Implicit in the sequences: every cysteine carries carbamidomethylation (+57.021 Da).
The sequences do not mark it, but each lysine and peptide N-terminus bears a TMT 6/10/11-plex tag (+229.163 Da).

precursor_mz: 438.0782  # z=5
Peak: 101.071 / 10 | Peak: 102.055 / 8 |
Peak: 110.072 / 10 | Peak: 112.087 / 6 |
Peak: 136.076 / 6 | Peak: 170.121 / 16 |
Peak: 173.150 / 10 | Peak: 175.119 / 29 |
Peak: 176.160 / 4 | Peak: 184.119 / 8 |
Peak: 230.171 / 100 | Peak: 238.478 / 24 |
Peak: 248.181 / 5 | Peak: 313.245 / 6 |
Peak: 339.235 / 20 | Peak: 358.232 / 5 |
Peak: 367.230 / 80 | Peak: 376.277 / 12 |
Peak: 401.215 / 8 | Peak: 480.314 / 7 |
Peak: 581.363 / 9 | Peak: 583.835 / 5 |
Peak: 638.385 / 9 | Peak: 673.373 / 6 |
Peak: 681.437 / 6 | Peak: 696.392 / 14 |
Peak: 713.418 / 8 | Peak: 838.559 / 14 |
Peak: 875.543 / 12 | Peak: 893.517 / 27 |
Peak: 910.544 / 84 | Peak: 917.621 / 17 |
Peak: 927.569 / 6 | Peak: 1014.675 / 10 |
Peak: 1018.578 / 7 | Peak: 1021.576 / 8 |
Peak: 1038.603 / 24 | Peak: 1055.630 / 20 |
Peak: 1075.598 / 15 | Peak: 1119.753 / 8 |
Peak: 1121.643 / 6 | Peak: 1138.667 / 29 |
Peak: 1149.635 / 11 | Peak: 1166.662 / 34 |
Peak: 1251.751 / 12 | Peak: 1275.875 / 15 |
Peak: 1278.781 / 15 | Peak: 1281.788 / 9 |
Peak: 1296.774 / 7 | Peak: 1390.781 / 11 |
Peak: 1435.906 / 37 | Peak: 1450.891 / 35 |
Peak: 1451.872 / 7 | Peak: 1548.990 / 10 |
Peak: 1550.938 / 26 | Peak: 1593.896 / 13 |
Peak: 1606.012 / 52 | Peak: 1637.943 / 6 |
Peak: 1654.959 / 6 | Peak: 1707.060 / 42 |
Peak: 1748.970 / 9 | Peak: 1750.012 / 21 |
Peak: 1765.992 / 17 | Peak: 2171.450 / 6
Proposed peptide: HITGLCGKKQK
Confidence: 99%
Calculated mass: 2185.3541 Da
Precursor mass error: +0.3 ppm
Share of listed intensity explained: 38%
Peaks accounted for: imm Q (101.071), imm H (110.072), b1++ (184.119), whole tag (230.171), a1 (339.235), b1 (367.230), y1 (376.277), b2 (480.314), b3 (581.363), b4 (638.385), y5 (1275.875), y6 (1435.906), y7 (1548.990), y8 (1606.012), y9 (1707.060)

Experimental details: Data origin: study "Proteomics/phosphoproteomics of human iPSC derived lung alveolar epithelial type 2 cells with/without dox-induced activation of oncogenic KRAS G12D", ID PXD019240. The sample was sourced from Homo sapiens. The sample: strain: iPSC line with NKX2-1 GFP and SFTPC tdTomato reporters; material: iPSC-derived alveolar epithelial type 2 cells; genotype: doxycycline-inducible KRAS G12D in AAVS1; extract: whole proteome; tmt mix: doxycycline vs vehicle. Digested with trypsin. Data acquired on Q Exactive HF-X. Charge deconvolution was applied to those fragments whose charge was readable.